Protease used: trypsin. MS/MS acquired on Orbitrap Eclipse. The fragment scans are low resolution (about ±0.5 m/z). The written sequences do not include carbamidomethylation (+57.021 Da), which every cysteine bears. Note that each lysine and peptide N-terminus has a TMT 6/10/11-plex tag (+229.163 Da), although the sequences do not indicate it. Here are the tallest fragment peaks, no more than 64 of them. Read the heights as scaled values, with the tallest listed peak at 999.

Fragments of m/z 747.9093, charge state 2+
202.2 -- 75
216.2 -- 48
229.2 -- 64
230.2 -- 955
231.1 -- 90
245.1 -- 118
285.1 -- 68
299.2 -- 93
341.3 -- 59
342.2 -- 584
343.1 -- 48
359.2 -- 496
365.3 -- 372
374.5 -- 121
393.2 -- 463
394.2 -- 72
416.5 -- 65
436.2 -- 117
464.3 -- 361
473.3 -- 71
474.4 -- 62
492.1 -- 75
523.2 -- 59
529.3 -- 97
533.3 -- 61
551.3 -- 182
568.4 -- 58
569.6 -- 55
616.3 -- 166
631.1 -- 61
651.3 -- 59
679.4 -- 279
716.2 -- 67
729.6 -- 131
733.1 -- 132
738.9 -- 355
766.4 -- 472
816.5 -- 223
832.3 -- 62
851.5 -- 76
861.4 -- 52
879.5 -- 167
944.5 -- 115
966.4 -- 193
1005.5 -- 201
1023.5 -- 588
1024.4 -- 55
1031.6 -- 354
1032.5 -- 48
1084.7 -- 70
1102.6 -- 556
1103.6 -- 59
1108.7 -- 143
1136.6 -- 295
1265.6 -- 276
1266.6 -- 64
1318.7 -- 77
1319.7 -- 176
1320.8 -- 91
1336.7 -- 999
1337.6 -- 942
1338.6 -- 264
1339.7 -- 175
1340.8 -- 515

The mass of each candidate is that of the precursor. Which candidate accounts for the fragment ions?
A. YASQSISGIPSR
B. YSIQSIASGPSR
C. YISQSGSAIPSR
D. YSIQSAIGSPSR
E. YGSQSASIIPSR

A; YASQSISGIPSR. Matches among the b and y ions: 19 for A, 6 for B, 6 for C, 7 for D and 7 for E.

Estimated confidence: very high
Annotated peaks: 1023.5 [b8], 342.2 [y3-NH3], 1102.6 [y11], 359.2 [y3], 766.4 [b5], 393.2 [b1], 365.3 [a1], 464.3 [b2], 738.9 [precursor-H2O²⁺], 1031.6 [y10], 1136.6 [b9], 679.4 [b4], 816.5 [y8], 1005.5 [b8-H2O], 966.4 [b7], 551.3 [b3], 879.5 [b6], 616.3 [y6], 1108.7 [a9], 729.6 [y7], 245.1 [y2-NH3], 436.2 [a2], 944.5 [y9], 529.3 [y5], 851.5 [a6], 394.2 [b1 isotope], 1084.7 [y11-H2O], 533.3 [b3-H2O], 1103.6 [y11 isotope], 651.3 [a4], 523.2 [a3], 341.3 [y3-H2O], 1024.4 [b8 isotope], 861.4 [b6-H2O], 1032.5 [y10 isotope]